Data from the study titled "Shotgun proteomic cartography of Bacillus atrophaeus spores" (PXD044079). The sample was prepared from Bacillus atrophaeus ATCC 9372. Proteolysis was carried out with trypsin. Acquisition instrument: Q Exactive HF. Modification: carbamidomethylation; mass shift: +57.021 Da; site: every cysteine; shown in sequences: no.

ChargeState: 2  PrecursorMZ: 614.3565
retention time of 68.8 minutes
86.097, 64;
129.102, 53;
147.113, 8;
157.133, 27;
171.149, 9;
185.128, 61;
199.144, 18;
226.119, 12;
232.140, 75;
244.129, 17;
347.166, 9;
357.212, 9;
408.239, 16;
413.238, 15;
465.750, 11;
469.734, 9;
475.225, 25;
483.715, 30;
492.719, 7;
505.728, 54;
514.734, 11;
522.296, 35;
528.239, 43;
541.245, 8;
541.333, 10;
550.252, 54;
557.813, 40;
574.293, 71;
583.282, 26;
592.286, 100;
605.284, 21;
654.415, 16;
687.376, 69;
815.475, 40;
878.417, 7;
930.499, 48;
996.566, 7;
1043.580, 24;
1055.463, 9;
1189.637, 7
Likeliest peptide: IALDKLVQDGR (99%)
Mods: none
Intensity explained: 59%
Backbone bonds with an ion: 9 of 10
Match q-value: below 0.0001
Organism: Bacillus atrophaeus
Precursor neutral mass: 1226.698 Da
Peak annotations:
* 232.14 = y(2)
* 347.17 = y(3)
* 475.23 = y(4)
* 574.29 = y(5)
* 687.38 = y(6)
* 815.48 = y(7)
* 408.24 = y(7)++
* 930.50 = y(8)
* 465.75 = y(8)++
* 1043.58 = y(9)
* 522.30 = y(9)++
* 557.81 = y(10)++
* 185.13 = b(2)
* 413.24 = b(4)
* 541.33 = b(5)
* 654.42 = b(6)
* 996.57 = b(9)
* 157.13 = a(2)
* 244.13 = DK internal
* 357.21 = LDK internal
* 86.10 = immonium L/I